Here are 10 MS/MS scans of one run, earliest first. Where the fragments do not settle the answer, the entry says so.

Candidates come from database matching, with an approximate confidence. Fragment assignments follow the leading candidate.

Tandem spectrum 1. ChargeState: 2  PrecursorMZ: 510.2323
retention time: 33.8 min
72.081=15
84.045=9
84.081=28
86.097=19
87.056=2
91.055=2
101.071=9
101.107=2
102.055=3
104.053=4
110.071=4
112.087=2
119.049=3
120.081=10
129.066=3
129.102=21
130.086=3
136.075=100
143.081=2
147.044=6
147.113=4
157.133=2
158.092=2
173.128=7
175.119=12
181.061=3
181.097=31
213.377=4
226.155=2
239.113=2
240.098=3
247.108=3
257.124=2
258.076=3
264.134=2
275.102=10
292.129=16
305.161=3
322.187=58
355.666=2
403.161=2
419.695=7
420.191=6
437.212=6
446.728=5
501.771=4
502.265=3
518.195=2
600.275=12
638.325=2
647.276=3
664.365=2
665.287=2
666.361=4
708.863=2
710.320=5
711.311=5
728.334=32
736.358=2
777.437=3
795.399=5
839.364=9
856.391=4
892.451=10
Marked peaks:
136.08: imm(Y)
322.19: y(2)
728.33: y(5)
292.13: b(2)
175.12: y(1)
600.28: y(4)
275.10: b(2)-17
120.08: imm(F)
839.36: y(6)-17
101.07: imm(Q)
84.05: imm(Q-17)
437.21: y(3)
420.19: b(3)
711.31: y(5)-17
856.39: y(6)
305.16: y(2)-17
403.16: b(3)-17
264.13: a(2)
158.09: y(1)-17
112.09: imm(R-17)
257.12: internal QQ
Best match: YQQYN(+0.98)FR
Est. probability: 99%
Other candidates: none in contention
Mass error: -0.8 ppm
Intensity explained: 56%
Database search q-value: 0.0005
Observed mass: 1018.450 Da

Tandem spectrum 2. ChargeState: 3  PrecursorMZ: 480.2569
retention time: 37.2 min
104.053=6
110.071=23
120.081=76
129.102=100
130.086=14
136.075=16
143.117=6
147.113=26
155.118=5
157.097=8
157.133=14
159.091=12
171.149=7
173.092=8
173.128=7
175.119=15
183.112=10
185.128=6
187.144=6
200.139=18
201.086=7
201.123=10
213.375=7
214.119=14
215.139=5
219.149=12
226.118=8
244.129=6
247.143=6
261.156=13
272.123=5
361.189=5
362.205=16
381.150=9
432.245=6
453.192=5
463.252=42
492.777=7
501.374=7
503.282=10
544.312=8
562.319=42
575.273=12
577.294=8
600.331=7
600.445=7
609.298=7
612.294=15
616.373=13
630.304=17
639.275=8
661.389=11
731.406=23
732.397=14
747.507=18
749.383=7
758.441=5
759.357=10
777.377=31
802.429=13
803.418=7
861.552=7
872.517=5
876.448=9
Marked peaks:
129.10: y(1)-18
120.08: imm(F)
562.32: y(5)
463.25: y(4)
777.38: b(7)
147.11: y(1)
630.30: b(6)
362.21: y(3)
612.29: b(6)-18
130.09: y(1)-17
261.16: y(2)
661.39: y(6)
876.45: b(8)
544.31: y(5)-18
173.09: y(3)-17^2+
749.38: a(7)
244.13: y(2)-17
361.19: y(10)^3+
Best match: KLDDGTFVVTTNK selected as M+1
Est. probability: 99%
Other candidates: none in contention
Intensity explained: 50%
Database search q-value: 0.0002
Observed mass: 1437.749 Da (M+1 peak)

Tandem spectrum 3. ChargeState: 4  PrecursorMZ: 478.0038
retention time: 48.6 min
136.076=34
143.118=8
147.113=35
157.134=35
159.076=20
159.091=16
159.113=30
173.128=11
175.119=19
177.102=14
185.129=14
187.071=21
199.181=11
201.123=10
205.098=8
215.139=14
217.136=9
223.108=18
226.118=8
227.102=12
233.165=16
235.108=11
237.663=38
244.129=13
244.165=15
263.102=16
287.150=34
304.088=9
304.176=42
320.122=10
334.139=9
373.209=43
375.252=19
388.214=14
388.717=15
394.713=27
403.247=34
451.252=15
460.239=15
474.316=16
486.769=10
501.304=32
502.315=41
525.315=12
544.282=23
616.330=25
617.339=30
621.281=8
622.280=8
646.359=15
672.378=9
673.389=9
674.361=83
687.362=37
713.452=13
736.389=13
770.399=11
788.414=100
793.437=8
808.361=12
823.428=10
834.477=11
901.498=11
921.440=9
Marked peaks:
788.41: y(7)
674.36: b(6)
373.21: y(3)
304.18: b(2)
502.32: b(4)
687.36: y(6)
157.13: internal AI-28
147.11: y(1)
287.15: b(2)-17
403.25: b(3)
501.30: y(4)
617.34: b(5)
394.71: y(7)^2+
616.33: y(5)
544.28: y(10)^2+
187.07: internal DA
159.08: internal DA-28
375.25: a(3)
263.10: internal FD
474.32: a(4)
451.25: y(8)^2+
185.13: internal AI
215.14: internal IT
177.10: internal GF-28
244.13: internal DK
227.10: internal PE
770.40: y(7)-18
901.50: y(8)
235.11: internal FD-28
320.12: internal N(+0.98)GF
486.77: y(9)^2+
334.14: internal FDA
205.10: internal GF
Best match: FRVVN(+0.98)GFDAITADKPEK selected as M+1
Est. probability: 90%
Other candidates: none in contention
Intensity explained: 67%
Observed mass: 1907.986 Da (M+1 peak)

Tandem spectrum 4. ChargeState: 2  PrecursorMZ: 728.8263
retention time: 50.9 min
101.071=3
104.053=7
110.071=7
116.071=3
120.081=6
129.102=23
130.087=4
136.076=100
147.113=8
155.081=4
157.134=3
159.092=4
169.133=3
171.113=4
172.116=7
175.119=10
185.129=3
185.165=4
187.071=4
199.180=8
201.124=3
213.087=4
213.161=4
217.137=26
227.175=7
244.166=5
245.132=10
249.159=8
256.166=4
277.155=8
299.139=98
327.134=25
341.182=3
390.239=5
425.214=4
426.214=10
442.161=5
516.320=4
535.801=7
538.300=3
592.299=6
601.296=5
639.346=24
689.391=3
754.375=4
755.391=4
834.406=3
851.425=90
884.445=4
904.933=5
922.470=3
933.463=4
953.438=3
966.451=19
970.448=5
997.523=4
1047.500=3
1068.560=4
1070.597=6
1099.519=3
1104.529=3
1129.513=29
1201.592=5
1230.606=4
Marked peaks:
136.08: imm(Y)
299.14: a(2)
851.43: y(7)
1129.51: y(9)
327.13: b(2)
639.35: y(5)
966.45: y(8)
175.12: y(1)
426.21: y(7)^2+
442.16: internal YYD
425.21: y(3)
213.09: internal DP
754.38: y(6)
201.12: internal LS
834.41: y(7)-17
538.30: y(4)
Best match: YYYDPDTLSYR selected as M+1
Est. probability: 99%
Other candidates: none in contention
Intensity explained: 62%
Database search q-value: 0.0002
Observed mass: 1455.638 Da (M+1 peak)

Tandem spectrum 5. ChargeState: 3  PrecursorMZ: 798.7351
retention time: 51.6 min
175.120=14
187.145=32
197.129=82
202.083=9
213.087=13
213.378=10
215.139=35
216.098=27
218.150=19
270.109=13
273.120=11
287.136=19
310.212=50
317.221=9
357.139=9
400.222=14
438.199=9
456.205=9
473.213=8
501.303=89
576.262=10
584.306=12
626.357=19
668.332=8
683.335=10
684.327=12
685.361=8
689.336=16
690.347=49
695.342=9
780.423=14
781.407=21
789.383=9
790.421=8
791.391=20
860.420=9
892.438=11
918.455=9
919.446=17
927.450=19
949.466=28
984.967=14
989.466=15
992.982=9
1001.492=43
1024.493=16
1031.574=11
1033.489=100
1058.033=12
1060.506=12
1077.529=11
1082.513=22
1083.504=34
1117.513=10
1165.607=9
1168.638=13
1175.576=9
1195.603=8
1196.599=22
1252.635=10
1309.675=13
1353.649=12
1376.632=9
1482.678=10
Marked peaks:
1033.49: y(19)^2+
197.13: b(2)-18
310.21: b(3)-18
690.35: y(6)
1001.49: y(19)-64^2+
215.14: b(2)
187.15: a(2)
949.47: y(9)
791.39: y(7)
218.15: y(2)
927.45: y(17)^2+
287.14: internal QGT
1024.49: y(19)-18^2+
984.97: y(18)^2+
213.09: internal PD
270.11: internal PDG
1353.65: y(12)
1060.51: y(10)-17
584.31: internal PDGSVK
892.44: y(8)
1077.53: y(10)
576.26: y(5)-17
1482.68: y(13)
918.46: y(17)-18^2+
317.22: y(3)
357.14: internal PDGS
Best match: ITLPDGSVKEFEQGTTPM(+15.99)EVAK selected as M+1
Est. probability: 99%
Other candidates: none in contention
Intensity explained: 54%
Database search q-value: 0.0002
Observed mass: 2393.183 Da (M+1 peak)

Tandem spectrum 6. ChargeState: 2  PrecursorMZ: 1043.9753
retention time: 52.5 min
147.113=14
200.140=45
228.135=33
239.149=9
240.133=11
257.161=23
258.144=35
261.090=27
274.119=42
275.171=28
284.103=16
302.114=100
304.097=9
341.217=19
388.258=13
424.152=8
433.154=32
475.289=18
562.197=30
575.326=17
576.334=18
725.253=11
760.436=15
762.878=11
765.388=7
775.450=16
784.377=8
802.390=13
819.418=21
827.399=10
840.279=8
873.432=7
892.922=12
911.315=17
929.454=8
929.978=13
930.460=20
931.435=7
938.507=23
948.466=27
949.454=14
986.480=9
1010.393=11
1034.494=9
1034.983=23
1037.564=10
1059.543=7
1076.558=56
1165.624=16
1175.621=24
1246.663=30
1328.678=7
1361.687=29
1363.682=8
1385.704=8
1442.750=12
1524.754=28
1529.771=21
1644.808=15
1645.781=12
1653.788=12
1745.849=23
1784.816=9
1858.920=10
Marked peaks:
302.11: b(2)
1076.56: y(9)
274.12: a(2)
258.14: y(2)-17
433.15: b(3)
562.20: b(4)
1246.66: y(11)
1361.69: y(12)
275.17: y(2)
1524.75: y(13)
261.09: internal ME
948.47: y(8)
1175.62: y(10)
257.16: y(2)-18
819.42: y(7)
930.46: y(8)-18
475.29: y(4)
576.33: y(5)
911.32: b(7)
284.10: b(2)-18
147.11: y(1)
388.26: y(3)
802.39: y(7)-17
1653.79: y(14)
892.92: y(15)^2+
725.25: b(5)
1010.39: b(8)
762.88: y(13)^2+
827.40: y(14)^2+
1784.82: y(15)
424.15: internal MEY
840.28: b(6)
931.44: y(8)-17
1059.54: y(9)-17
Best match: DWMEYDAVKENETSIQK selected as M+1
Est. probability: 99%
Other candidates: none in contention
Intensity explained: 64%
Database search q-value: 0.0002
Observed mass: 2085.936 Da (M+1 peak)

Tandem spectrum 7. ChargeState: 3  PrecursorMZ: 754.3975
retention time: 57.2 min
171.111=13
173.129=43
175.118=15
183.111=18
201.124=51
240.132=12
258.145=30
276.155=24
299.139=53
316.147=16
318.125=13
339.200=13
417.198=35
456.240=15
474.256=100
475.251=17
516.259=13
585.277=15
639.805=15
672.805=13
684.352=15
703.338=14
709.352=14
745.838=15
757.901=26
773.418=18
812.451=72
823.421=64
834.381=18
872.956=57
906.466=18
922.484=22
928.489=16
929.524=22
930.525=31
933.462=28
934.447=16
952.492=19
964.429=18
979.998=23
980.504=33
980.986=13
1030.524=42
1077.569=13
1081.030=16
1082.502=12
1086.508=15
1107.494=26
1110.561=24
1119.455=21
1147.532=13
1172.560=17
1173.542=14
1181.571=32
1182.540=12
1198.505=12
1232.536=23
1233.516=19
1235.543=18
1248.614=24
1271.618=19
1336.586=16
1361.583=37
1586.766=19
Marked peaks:
474.26: y(4)
812.45: y(7)
823.42: y(14)^2+
872.96: y(15)^2+
201.12: b(2)
173.13: a(2)
1030.52: y(18)^2+
417.20: b(4)
980.50: y(17)^2+ isotope
258.15: y(2)-18
757.90: y(13)^2+
276.16: y(2)
980.00: y(17)^2+
922.48: y(16)^2+
183.11: b(2)-18
456.24: y(4)-18
516.26: b(5)
339.20: internal PIQ
Best match: VTTDVVMFANRVDPIQPTEK selected as M+1
Est. probability: 90%
Other candidates: none in contention
Intensity explained: 44%
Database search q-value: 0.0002
Observed mass: 2260.171 Da (M+1 peak)

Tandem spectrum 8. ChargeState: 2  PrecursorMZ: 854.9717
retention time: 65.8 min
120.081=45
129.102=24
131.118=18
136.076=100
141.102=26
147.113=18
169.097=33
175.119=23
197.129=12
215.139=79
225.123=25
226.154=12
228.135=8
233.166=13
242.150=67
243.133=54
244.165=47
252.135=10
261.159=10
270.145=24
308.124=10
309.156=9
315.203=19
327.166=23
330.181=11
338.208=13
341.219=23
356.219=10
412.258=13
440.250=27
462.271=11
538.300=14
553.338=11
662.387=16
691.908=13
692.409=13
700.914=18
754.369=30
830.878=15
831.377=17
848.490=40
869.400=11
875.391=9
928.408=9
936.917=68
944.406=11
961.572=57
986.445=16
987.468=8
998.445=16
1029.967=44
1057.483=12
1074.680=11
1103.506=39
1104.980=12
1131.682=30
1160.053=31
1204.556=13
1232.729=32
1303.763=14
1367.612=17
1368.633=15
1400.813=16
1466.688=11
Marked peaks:
136.08: imm(Y)
961.57: y(9)
244.17: y(2)
120.08: imm(F)
848.49: y(8)
1232.73: y(12)
1131.68: y(11)
440.25: internal PATGI
129.10: y(1)-18
270.15: internal PAT
327.17: internal PATG
315.20: y(3)
700.91: y(14)^2+
147.11: y(1)
662.39: y(6)
1400.81: y(14)
1303.76: y(13)
692.41: y(14)-18^2+ isotope
691.91: y(14)-18^2+
226.15: y(2)-18
553.34: internal PATGII
462.27: y(4)
308.12: b(3)
252.14: internal PAT-18
Best match: SGYPATGIISVTVFAPK selected as M+1
Est. probability: 99%
Other candidates: none in contention
Intensity explained: 42%
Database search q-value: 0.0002
Observed mass: 1707.929 Da (M+1 peak)

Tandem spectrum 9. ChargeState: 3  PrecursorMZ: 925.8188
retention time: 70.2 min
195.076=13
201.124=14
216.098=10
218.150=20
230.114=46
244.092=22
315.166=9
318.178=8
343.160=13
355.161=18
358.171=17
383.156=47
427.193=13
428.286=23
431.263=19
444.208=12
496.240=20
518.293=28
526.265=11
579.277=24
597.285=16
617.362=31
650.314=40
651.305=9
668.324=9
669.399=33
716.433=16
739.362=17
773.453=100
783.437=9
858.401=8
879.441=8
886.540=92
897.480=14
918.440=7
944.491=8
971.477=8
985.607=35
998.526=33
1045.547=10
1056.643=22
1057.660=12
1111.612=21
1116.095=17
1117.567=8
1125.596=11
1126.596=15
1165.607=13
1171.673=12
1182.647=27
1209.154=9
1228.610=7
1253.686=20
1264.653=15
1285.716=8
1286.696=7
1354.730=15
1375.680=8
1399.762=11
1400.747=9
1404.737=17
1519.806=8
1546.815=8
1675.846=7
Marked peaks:
773.45: y(8)
886.54: y(9)
230.11: b(2)
985.61: y(10)
617.36: y(6)
518.29: y(5)
1056.64: y(11)
244.09: internal DQ
218.15: y(2)
431.26: y(4)
358.17: b(3)
1116.10: y(21)^2+
716.43: y(7)
1264.65: y(24)-17^2+
201.12: y(2)-17
343.16: internal VDQ
1165.61: y(22)^2+
427.19: b(4)-18
1171.67: y(12)
526.27: b(5)-18
1399.76: y(14)
216.10: internal QS
1209.15: y(23)^2+
315.17: internal QSV
1375.68: b(12)
1546.82: y(15)
858.40: b(8)
1285.72: y(13)
971.48: b(9)
1675.85: y(16)
1228.61: b(11)
Best match: TQQSVDQALKEFNNDAVLGVVSNVAK selected as M+1
Est. probability: 99%
Other candidates: none in contention
Intensity explained: 54%
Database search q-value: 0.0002
Observed mass: 2774.435 Da (M+1 peak)

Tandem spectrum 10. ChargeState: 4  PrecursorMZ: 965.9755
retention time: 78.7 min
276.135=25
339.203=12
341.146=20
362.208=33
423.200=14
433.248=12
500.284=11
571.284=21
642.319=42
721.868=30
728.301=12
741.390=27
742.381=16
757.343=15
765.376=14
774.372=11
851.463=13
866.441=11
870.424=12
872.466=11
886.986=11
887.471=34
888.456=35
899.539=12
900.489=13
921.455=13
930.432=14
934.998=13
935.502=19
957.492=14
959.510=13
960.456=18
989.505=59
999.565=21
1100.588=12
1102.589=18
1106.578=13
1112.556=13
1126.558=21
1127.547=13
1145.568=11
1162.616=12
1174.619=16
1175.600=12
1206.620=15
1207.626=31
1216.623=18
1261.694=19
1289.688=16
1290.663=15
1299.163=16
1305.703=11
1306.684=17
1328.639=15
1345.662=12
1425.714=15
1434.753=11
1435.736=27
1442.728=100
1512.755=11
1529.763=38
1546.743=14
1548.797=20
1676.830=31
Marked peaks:
1442.73: y(13)
989.51: y(9)
642.32: y(6)
1529.76: y(14)
888.46: y(8)
362.21: b(3)
1676.83: y(15)
721.87: y(13)^2+
741.39: y(7)
276.14: internal FQ
571.28: y(5)
341.15: internal PEN
1216.62: y(11)
1102.59: y(10)
1328.64: y(12)-17
1425.71: y(13)-17
765.38: y(14)^2+
423.20: internal FFQ
1345.66: y(12)
433.25: b(4)
Best match: TIFAAGNDDLRPVM(+15.99)SGVFFQFSPENLTFVATDAHK selected as M+2
Est. probability: 70%
Other candidates: TIFAAGN(+0.98)DDLRPVM(+15.99)SGVFFQFSPENLTFVATDAHK selected as M+1 15%
Observed mass: 3859.873 Da (M+2 peak)

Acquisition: organism=Maribacter sp. MAR_2009_72. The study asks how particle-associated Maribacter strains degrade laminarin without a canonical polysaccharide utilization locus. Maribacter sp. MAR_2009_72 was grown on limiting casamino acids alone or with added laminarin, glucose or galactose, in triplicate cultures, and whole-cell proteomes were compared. Enzyme used for proteolysis: trypsin. Spectra from Q Exactive HF, fragmentation method HCD.